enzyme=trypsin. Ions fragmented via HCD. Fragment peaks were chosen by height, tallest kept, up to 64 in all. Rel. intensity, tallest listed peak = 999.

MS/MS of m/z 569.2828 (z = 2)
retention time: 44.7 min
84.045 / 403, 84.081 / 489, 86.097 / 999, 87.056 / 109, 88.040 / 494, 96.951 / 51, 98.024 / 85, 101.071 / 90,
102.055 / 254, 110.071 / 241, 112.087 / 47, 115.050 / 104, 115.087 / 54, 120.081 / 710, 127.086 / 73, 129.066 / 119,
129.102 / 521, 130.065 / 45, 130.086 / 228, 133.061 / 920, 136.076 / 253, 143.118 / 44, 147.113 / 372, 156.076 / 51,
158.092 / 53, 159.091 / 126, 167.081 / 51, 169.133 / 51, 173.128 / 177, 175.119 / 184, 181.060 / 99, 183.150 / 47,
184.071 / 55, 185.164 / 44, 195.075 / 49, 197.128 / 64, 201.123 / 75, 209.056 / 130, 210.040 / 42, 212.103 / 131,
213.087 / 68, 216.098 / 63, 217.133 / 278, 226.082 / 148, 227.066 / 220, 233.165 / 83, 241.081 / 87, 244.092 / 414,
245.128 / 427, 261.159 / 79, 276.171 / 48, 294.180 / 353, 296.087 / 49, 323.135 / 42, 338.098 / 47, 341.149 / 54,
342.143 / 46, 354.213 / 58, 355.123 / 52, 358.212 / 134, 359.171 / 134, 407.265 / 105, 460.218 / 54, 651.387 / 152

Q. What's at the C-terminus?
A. Lysine [K].

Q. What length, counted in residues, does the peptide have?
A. Its length is 9 residues.

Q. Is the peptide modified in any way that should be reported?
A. No modification to report.

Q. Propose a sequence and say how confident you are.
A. DQENPFIFK, 99%

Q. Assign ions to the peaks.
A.
147.113,y1
294.180,y2
407.265,y3
651.387,y5
244.092,b2
129.102,y1-H2O
130.086,y1-NH3
276.171,y2-H2O
226.082,b2-H2O
227.066,b2-NH3
355.123,b3-H2O
88.040,a1
216.098,a2
358.212,int(PFI)
359.171,int(NPF)
84.045,immonium E-H2O
84.081,immonium K-NH3
86.097,immonium L/I
87.056,immonium N
101.071,immonium Q
102.055,immonium E
120.081,immonium F

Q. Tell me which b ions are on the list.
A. b2.

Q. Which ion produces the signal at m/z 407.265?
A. Ion: y3. m/z: 407.265. Corresponds to the last 3 residues (IFK), charge 1+.